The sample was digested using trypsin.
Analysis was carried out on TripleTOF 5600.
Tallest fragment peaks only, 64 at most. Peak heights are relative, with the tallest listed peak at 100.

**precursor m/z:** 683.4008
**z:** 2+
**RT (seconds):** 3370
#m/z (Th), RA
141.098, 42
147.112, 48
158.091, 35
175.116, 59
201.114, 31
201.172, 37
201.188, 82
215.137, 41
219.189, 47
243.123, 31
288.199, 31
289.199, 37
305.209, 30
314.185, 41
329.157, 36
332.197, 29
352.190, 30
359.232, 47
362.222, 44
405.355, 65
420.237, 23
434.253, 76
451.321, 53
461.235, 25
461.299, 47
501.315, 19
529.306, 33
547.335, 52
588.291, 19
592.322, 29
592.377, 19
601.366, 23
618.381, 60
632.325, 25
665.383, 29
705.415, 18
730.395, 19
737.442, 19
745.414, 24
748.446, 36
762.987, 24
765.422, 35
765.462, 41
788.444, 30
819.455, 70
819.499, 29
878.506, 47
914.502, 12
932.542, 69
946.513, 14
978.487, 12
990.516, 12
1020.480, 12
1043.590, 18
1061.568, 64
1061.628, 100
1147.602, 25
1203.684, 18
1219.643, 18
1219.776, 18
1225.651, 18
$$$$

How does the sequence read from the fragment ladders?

The precursor at m/z 683.4008 with charge 2+ has a neutral mass of 1364.787 Da.

Stepping through the y ions from the C-terminus, beginning from water plus a proton (19.018):
y1 175.116: +156.098 = R
y2 288.199: +113.083 = L/I
y3 359.232: +71.033 = A
y5 601.366: +242.134 = a gap that may be E + L/I (this step gives no order)
y6 748.446: +147.080 = F
How far from the last y ion to MH+? 617.35 = residues left unassigned

b ions: N-terminus first, starting mass one proton (1.007):
b1 434.253: +433.246 = E with the terminal +304.21
b2 547.335: +113.082 = L/I
b3 618.381: +71.046 = A

Reading, N- to C-terminus: [+304.2054]-ELAF{242.134}ALR (unresolved stretches are given as masses). I and L are not distinguished.

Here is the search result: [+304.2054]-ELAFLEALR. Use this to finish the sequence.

The gap of 242.134 is LE, calculated 242.127.
The peptide's calculated mass is 1364.797 Da.

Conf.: 0.99
Fragment ions: 158.09 (y_1-NH3) | 175.12 (y_1) | 288.20 (y_2) | 305.21 (cleaved tag) | 332.20 (internal-LAF) | 359.23 (y_3) | 434.25 (b_1) | 461.24 (internal-AFLE) | 547.34 (b_2) | 601.37 (y_5) | 618.38 (b_3) | 748.45 (y_6) | 819.46 (y_7) | 878.51 (b_5) | 932.54 (y_8)